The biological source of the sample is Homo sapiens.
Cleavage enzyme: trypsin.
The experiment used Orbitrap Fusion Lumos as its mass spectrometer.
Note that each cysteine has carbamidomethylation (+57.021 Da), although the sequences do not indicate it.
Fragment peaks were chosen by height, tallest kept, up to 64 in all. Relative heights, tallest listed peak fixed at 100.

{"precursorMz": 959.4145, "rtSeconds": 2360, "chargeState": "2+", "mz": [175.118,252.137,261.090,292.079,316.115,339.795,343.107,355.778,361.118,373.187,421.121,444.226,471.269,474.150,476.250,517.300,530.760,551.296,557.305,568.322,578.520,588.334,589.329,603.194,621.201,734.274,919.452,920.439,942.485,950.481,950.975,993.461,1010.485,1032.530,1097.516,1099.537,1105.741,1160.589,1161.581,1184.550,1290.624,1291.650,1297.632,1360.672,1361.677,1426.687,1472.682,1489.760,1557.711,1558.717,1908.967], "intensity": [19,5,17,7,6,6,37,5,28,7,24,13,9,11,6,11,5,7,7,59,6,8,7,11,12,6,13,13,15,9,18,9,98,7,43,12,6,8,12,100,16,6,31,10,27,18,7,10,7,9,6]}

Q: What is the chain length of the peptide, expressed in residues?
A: Residues: 17.

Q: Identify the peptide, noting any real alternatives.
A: EACMEISSPGCQPPAQR
Estimated confidence: 99%

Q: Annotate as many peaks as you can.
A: 175.118 (y1), 261.090 (internal-ME), 292.079 (internal-CM), 343.107 (b3-18), 361.118 (b3), 421.121 (internal-CME), 471.269 (y4), 474.150 (b4-18), 551.296 (y5-17), 568.322 (y5), 603.194 (b5-18), 621.201 (b5), 993.461 (y9-17), 1010.485 (y9), 1097.516 (y10), 1184.550 (y11), 1297.632 (y12), 1426.687 (y13), 1557.711 (y14), 1558.717 (y14 isotope)
Likely co-fragmented peptide: KATQQAEQLSNELATER (2+, m/z 958.99): 476.250 (y4), 557.305 (b5), 589.329 (y5), 919.452 (y8), 1032.530 (y9), 1160.589 (y10), 1360.672 (y12)